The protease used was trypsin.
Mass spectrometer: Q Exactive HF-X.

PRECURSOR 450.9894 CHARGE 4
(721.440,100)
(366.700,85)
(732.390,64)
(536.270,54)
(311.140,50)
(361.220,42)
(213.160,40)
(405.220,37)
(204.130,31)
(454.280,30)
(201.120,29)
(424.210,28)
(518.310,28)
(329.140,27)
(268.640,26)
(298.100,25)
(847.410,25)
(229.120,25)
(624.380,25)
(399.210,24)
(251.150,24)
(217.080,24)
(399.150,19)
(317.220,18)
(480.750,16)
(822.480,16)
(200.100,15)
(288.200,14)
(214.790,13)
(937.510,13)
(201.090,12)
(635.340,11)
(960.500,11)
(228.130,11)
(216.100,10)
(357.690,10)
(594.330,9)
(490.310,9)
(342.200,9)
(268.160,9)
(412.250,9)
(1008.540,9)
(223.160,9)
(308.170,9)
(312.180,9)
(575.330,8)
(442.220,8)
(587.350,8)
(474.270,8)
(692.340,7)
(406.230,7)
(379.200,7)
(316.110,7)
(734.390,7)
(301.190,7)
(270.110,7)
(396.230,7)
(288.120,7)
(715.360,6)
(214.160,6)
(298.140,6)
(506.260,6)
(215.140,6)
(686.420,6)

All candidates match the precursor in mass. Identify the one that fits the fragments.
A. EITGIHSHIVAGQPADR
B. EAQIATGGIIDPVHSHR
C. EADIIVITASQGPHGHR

Candidate B. Matched ions (b and y): 0 for A, 13 for B and 4 for C.

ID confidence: near certain
Peaks accounted for: b(2) (201.090) | TGG internal (216.100) | y(4)^2 (268.640) | b(3)-H2O (311.140) | y(2) (312.180) | b(3) (329.140) | IID internal (342.200) | y(6)-H2O^2 (357.690) | y(6)^2 (366.700) | y(3) (399.210) | y(7)^2 (424.210) | y(8)^2 (480.750) | y(4) (536.270) | y(5) (635.340) | y(6)-NH3 (715.360) | y(6) (732.390) | y(7) (847.410) | b(10)-NH3 (937.510) | y(8) (960.500)